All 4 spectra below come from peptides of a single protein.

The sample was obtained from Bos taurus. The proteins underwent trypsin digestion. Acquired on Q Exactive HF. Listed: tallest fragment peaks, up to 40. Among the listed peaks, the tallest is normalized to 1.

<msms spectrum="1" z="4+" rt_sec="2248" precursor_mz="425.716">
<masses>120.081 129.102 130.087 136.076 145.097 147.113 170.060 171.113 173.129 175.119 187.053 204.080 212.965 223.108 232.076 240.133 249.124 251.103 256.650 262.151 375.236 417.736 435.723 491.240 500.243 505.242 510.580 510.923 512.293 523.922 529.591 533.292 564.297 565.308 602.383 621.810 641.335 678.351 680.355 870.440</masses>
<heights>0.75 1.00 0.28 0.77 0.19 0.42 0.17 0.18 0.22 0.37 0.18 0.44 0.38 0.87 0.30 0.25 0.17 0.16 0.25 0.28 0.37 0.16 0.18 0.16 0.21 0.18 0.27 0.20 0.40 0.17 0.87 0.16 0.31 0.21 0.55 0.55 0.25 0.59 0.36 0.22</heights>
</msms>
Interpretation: LGC(+71.04)LDKETQEHLSR
Confidence: 99%
Next best: none close
Annotated peaks:
| m/z | ion |
|---|---|
| 175.12 | y1 |
| 262.15 | y2 |
| 375.24 | y3 |
| 512.29 | y4 |
| 256.65 | y4++ |
| 641.34 | y5 |
| 870.44 | y7 |
| 435.72 | y7++ |
| 500.24 | y8++ |
| 564.30 | y9++ |
| 621.81 | y10++ |
| 678.35 | y11++ |
| 510.58 | y12+++ |
| 529.59 | y13+++ |
| 171.11 | b2 |
| 491.24 | y8-H2O++ |

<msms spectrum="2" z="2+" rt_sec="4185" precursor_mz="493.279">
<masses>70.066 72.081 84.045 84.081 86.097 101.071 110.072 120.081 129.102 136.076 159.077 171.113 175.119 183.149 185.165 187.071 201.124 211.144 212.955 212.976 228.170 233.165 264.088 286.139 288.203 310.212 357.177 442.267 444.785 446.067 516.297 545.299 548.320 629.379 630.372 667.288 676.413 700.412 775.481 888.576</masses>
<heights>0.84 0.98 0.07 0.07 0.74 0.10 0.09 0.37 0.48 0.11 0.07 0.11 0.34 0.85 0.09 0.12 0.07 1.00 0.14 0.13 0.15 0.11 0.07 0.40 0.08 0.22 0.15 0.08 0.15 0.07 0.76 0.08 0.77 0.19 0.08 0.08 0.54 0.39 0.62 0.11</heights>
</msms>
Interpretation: ADVALPMLR
Confidence: 99%
Next best: none close
Annotated peaks:
| m/z | ion |
|---|---|
| 175.12 | y1 |
| 288.20 | y2 |
| 516.30 | y4 |
| 629.38 | y5 |
| 700.41 | y6 |
| 187.07 | b2 |
| 286.14 | b3 |
| 357.18 | b4 |
| 159.08 | a2 |
| 171.11 | internal VA |
| 183.15 | internal LP-CO |
| 211.14 | internal LP |
| 70.07 | imm. P |
| 72.08 | imm. V |
| 86.10 | imm. L/I |

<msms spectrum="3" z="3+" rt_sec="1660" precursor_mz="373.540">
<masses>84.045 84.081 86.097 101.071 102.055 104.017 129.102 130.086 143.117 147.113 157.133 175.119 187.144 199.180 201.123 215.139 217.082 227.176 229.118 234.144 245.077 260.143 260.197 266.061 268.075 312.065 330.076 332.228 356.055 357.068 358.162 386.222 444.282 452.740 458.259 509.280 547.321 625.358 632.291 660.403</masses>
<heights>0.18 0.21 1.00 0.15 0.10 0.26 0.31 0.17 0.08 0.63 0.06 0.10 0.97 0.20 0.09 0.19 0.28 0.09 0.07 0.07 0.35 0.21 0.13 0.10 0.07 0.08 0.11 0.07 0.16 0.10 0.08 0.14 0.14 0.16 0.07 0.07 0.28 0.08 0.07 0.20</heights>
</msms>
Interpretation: TLDELSQGKK
Confidence: 99%
Next best: none close
Annotated peaks:
| m/z | ion |
|---|---|
| 147.11 | y1 |
| 332.23 | y3 |
| 547.32 | y5 |
| 660.40 | y6 |
| 452.74 | y8++ |
| 509.28 | y9++ |
| 215.14 | b2 |
| 129.10 | y1-H2O |
| 130.09 | y1-NH3 |
| 386.22 | y7-H2O++ |
| 187.14 | a2 |
| 201.12 | internal LS |
| 217.08 | internal DE-CO |
| 229.12 | internal LD |
| 245.08 | internal DE |
| 358.16 | internal LDE |
| 84.05 | imm. E-H2O |
| 84.08 | imm. K-NH3 |
| 86.10 | imm. L/I |
| 101.07 | imm. Q |
| 102.06 | imm. E |

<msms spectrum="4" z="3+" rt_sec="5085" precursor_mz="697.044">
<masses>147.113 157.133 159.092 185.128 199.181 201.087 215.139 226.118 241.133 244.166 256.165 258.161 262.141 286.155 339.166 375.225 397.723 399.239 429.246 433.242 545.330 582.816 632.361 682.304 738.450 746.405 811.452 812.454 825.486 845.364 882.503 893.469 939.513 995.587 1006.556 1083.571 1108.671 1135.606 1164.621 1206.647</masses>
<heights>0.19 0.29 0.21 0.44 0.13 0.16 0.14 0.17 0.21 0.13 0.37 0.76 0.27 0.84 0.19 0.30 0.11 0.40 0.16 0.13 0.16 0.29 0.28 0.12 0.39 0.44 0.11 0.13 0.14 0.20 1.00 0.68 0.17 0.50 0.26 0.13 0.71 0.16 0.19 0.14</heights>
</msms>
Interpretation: LAAIGGEVTAAELFNSGIIDK
Confidence: 99%
Next best: none close
Annotated peaks:
| m/z | ion |
|---|---|
| 147.11 | y1 |
| 262.14 | y2 |
| 375.23 | y3 |
| 545.33 | y5 |
| 632.36 | y6 |
| 746.41 | y7 |
| 893.47 | y8 |
| 1006.56 | y9 |
| 1135.61 | y10 |
| 1206.65 | y11 |
| 185.13 | b2 |
| 256.17 | b3 |
| 812.45 | b9 |
| 1083.57 | b12 |
| 157.13 | a2 |

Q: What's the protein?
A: Epiplakin 1 (EPPK1, A0A3Q1LMV9).